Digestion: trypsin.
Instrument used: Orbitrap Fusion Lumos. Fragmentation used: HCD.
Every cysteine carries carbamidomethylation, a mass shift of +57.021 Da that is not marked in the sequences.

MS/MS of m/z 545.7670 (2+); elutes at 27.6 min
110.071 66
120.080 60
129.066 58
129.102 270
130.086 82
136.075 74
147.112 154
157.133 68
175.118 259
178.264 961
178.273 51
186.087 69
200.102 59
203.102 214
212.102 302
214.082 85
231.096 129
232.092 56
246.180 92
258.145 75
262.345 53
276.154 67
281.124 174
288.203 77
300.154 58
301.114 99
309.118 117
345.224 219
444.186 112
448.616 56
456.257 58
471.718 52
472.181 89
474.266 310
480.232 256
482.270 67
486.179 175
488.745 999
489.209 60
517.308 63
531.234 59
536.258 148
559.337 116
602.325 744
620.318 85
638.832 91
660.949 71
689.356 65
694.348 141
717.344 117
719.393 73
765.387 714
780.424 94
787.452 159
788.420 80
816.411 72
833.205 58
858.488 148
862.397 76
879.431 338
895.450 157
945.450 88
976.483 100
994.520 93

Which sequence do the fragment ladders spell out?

The 2+ precursor ion, m/z 545.7670, has neutral mass 1089.519 Da.

y ladder as read from the C-terminus, with water plus a proton (19.018) as the base:
y1 175.118: +156.100 = R
y2 288.203: +113.085 = L/I
y3 345.224: +57.021 = G
y4 474.266: +129.042 = E
y5 602.325: +128.059 = Q
y6 765.387: +163.062 = Y
y7 879.431: +114.044 = N
y8 976.483: +97.052 = P
Remainder from the last y ion to MH+: 114.04 = perhaps N, or G + G

b fragments, read from the N-terminus, starting with one proton (1.007):
b 212.102: +211.095 = a gap (could be N + P, in either order)
b 489.209: +277.107 = a gap (could be N + Y, in either order)

What the steps support is <114.04>PNYQEGLR; they leave the rest open. Mass does not tell L from I, so L stands for either.

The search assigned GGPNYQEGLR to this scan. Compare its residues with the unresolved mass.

GG weighs 114.043, for the gap of 114.04.
Its calculated mass is 1089.520 Da, and the precursor gives 1089.519.

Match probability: 99%
Interpreted peaks: 175.118 -> y1, 288.203 -> y2, 345.224 -> y3, 474.266 -> y4, 602.325 -> y5, 765.387 -> y6, 879.431 -> y7, 976.483 -> y8, 488.745 -> y8^2+, 212.102 -> b3, 489.209 -> b5, 456.257 -> y4-H2O, 862.397 -> y7-NH3, 480.232 -> y8-NH3^2+, 309.118 -> b4-NH3, 472.181 -> b5-NH3, 300.154 -> internal EGL, 136.075 -> immonium Y